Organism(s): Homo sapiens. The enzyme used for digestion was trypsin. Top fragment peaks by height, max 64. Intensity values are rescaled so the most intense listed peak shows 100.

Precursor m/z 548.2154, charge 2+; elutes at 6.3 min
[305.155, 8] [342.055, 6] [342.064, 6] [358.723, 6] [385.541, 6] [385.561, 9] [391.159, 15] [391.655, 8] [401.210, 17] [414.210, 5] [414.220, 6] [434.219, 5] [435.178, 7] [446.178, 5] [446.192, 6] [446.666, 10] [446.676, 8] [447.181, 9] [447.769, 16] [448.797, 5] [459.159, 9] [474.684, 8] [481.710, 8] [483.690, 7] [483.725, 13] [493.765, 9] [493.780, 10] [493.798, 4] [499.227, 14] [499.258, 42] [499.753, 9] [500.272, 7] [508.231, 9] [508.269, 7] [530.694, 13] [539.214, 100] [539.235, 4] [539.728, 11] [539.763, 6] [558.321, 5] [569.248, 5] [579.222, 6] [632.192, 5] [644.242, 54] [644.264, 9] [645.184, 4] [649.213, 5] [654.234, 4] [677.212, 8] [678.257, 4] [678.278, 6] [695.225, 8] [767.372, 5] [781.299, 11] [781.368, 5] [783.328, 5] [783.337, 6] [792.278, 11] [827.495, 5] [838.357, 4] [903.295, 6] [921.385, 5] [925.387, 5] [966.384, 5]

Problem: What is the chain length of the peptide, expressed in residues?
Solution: The peptide has 8 residues.

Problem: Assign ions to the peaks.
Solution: 401.210 y3; 644.242 y4; 781.299 y5; 391.159 y5^2; 966.384 y7; 483.690 y7^2; 695.225 b5; 792.278 b6; 446.178 y6-18^2; 446.676 y6-17^2; 474.684 y7-18^2; 677.212 b5-18; 903.295 b7-18; 499.227 precursor-98^2; 539.214 precursor-18^2; 447.181 y6-17^2+i

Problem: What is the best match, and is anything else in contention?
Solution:
* EGQHY(+79.97)PER, 95%